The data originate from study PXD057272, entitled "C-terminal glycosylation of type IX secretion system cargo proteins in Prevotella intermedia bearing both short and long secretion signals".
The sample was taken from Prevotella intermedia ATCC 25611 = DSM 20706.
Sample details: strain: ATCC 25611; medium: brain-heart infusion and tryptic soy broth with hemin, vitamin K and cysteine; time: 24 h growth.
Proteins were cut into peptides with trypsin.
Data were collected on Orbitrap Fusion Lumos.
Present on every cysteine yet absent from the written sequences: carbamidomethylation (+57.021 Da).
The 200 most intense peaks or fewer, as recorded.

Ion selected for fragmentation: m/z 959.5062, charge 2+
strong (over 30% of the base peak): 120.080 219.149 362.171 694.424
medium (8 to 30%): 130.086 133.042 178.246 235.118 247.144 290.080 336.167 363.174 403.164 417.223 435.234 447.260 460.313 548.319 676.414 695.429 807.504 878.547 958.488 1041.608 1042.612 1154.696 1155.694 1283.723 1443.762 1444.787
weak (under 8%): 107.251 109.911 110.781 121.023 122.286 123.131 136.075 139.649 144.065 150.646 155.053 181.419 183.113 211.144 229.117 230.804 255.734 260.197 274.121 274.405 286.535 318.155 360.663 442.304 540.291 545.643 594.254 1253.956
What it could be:
#1 FVDLCELYAIPHTVIK (99%)
Elemental formula: C90H140N20O24S | Precursor mass error: -4.8 ppm | Cleavages seen: 11 of 15 | Neutral mass: 1916.998 Da | Order not fixed by the main ion series: F1-V2, P11-H12, T13-V14, I15-K16
Fragment matches:
120.080  Imm-F
130.086  y1-NH3
133.042  Imm-C(cam)
136.075  Imm-Y
211.144  IP internal
219.149  a2
229.117  DL internal
235.118  PH internal
247.144  b2
260.197  y2
274.121  LC internal
290.080  CE internal
318.155  PHT-H2O internal
336.167  PHT internal
362.171  b3
363.174  b3 13C
403.164  LCE internal
435.234  PHTV internal
442.304  y4-H2O
460.313  y4
548.319  PHTVI internal
676.414  y6-H2O
694.424  y6
695.429  y6 13C
807.504  y7
878.547  y8
1041.608  y9
1042.612  y9 13C
1154.696  y10
1155.694  y10 13C
1283.723  y11
1443.762  y12